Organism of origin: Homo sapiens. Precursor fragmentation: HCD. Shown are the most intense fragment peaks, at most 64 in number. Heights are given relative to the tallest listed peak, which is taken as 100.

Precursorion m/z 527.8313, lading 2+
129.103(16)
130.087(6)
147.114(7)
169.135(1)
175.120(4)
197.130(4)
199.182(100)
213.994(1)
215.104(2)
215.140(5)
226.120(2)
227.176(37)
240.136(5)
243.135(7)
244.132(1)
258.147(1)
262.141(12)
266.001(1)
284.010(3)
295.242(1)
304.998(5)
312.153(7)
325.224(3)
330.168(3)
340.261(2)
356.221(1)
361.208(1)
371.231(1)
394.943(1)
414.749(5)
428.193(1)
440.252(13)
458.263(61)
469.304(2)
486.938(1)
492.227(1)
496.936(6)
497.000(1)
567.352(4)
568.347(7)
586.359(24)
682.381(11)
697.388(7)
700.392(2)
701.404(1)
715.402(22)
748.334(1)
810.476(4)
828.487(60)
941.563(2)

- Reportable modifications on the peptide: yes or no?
  No, none.

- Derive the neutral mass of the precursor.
  That works out to 1053.648 Da: (m/z − 1.00728) × 2.

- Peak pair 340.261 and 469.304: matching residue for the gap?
  Spacing 129.043 -> glutamate (E), residue mass 129.043.

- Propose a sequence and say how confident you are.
    LILEKPVDK (confident, 99%)

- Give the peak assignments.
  {"y1-H2O": 129.10, "y1-NH3": 130.09, "y1": 147.11, "int(PV-CO)": 169.14, "int(PV)": 197.13, "a2": 199.18, "int(VD)": 215.10, "int(LE-CO)": 215.14, "b2": 227.18, "int(EK-H2O)": 240.14, "int(LE)": 243.14, "y2-H2O": 244.13, "int(EK)": 258.15, "y2": 262.14, "int(KPV)": 325.22, "b3": 340.26, "int(ILE)": 356.22, "y3": 361.21, "int(LEK)": 371.23, "y7^2": 414.75, "y4-H2O": 440.25, "y4": 458.26, "b4": 469.30, "y5-H2O": 568.35, "y5": 586.36, "y6-H2O": 697.39, "y6": 715.40, "y7-H2O": 810.48, "y7": 828.49, "y8": 941.56}

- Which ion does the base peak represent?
  At m/z 199.182 the ion is a2, which denotes the first 2 residues (LI), charge 1+, minus CO.

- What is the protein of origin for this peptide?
  Probable bifunctional dTTP/UTP pyrophosphatase/methyltransferase protein (ASMTL, O95671), residues 96 to 104.

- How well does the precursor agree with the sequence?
  Calculated m/z 527.8290 implies an error of +4.4 ppm.

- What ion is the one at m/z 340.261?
  m/z 340.261 is due to b3, that is, the first 3 residues (LIL), charge 1+.